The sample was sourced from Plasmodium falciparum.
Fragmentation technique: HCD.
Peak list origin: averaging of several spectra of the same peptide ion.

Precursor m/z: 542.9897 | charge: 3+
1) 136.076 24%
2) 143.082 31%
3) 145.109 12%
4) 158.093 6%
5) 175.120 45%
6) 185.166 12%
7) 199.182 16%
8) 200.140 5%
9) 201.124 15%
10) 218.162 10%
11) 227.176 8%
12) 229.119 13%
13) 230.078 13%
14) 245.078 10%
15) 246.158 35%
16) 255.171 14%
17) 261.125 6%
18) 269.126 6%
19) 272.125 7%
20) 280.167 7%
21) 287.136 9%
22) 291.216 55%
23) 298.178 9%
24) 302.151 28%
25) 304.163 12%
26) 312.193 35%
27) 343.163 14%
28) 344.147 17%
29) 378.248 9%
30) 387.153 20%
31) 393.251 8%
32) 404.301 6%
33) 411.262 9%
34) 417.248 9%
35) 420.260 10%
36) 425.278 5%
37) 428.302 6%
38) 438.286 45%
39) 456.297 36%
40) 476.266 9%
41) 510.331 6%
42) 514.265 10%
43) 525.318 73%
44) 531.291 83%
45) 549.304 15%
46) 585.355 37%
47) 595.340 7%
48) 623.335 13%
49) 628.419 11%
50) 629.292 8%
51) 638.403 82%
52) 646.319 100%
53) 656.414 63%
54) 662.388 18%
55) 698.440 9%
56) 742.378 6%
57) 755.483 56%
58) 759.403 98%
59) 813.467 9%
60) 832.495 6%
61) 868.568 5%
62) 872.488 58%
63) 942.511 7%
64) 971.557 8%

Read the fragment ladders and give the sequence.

The precursor ion (m/z 542.9897, charge 3+) has a neutral mass of 1625.947 Da.

The y series goes from the C-terminus, and its starting value is water plus a proton (19.018):
y1 175.120: +156.102 = R
y2 304.163: +129.043 = E
y3 417.248: +113.085 = L/I
y4 531.291: +114.043 = N
y5 646.319: +115.028 = D
y6 759.403: +113.084 = L/I
y7 872.488: +113.085 = L/I
y8 971.557: +99.069 = V
Subtract the last y ion from the whole peptide (MH+): 655.40 = an open gap

b ladder (N-terminus first), start = proton (1.007):
b1 246.158: +245.151 = T with the terminal +144.10
b3 456.297: +210.139 = possibly L/I + P
b5 656.414: +200.117 = possibly L/I + S, or T + V
b6 755.483: +99.069 = V
b7 868.568: +113.085 = L/I

Reading, N- to C-terminus: (+144.10)-T<210.139><200.117>VLLDNLER (unresolved stretches are given as masses). Read L as L or I.

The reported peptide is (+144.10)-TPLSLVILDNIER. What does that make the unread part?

210.139: PL, 210.137 by calculation
200.117: SL, 200.116 by calculation
The peptide's calculated mass is 1625.947 Da.

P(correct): 0.99
Matched peaks:
- y5, 646.319
- y6, 759.403
- y4, 531.291
- b5-H2O, 638.403
- b4-H2O, 525.318
- b5, 656.414
- y7, 872.488
- b6, 755.483
- b3-H2O, 438.286
- y1, 175.120
- b3, 456.297
- b1, 246.158
- internal IL-CO, 199.182
- internal LS, 201.124
- internal LDN, 343.163
- internal DN, 230.078
- internal LD, 229.119
- y2, 304.163
- cleaved tag, 145.109
- a5, 628.419
- y4-NH3, 514.265
- a1, 218.162
- internal PLS, 298.178
- y2-NH3, 287.136
- internal PLSL, 411.262
- y3, 417.248
- y8, 971.557
- y5-NH3, 629.292
- internal IL, 227.176
- internal PLS-H2O, 280.167
- a3, 428.302
- internal PLSLV, 510.331
- y1-NH3, 158.093
- y6-NH3, 742.378
- b7, 868.568